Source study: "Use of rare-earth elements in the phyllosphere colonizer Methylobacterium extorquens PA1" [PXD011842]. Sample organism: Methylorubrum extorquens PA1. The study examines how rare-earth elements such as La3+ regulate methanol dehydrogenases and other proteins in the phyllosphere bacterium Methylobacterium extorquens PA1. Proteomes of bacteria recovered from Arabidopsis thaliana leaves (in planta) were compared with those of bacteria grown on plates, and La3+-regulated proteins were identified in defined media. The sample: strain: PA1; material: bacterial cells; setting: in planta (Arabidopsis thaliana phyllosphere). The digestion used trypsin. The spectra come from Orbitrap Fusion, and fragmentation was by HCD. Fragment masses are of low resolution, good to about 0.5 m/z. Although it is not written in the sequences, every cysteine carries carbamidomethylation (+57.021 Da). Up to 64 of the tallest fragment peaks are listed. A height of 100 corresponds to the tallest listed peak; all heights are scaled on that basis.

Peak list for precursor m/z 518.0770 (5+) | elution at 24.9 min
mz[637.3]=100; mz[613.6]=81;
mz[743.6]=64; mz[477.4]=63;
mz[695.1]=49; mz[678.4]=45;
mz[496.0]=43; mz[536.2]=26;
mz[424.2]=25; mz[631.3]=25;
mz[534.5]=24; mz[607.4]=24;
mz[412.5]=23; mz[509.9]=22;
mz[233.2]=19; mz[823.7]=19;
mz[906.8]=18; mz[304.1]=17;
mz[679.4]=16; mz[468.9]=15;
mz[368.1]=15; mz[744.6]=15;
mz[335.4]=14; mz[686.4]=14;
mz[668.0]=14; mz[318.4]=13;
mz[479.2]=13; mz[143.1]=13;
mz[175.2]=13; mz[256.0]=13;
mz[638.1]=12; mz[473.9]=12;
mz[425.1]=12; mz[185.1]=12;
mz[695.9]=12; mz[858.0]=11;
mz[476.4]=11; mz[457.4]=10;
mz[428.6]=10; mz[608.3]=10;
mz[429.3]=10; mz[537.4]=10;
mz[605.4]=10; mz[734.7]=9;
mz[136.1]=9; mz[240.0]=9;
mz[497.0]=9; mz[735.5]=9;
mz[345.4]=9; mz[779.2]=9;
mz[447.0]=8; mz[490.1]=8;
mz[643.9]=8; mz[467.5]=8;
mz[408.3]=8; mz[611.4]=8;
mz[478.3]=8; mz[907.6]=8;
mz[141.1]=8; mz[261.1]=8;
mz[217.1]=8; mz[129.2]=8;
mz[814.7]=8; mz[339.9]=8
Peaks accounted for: 175.2 [y1], 457.4 [y4], 477.4 [y9++], 534.5 [y10++], 695.1 [y13++], 743.6 [y14++], 496.0 [y14+++], 779.2 [y15++], 814.7 [y16++], 858.0 [y17++], 906.8 [y18++], 637.3 [y19+++], 368.1 [b4], 233.2 [b5++], 536.2 [b6], 607.4 [b7], 678.4 [b8], 339.9 [b8++], 613.6 [y5 or y12++], 136.1 [immonium Y], 537.4 [b6 isotope], 608.3 [b7 isotope], 679.4 [b8 isotope]
First choice: KAPAPAAAPPSAAPYGTNPGEGRPGKR [99%]
Elemental formula: C113H180N36O34 | Calculated mass: 2585.3463 Da | Explained intensity: 58% | Backbone bonds with an ion: 15 of 26 | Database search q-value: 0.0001 | Precursor neutral mass: 2585.349 Da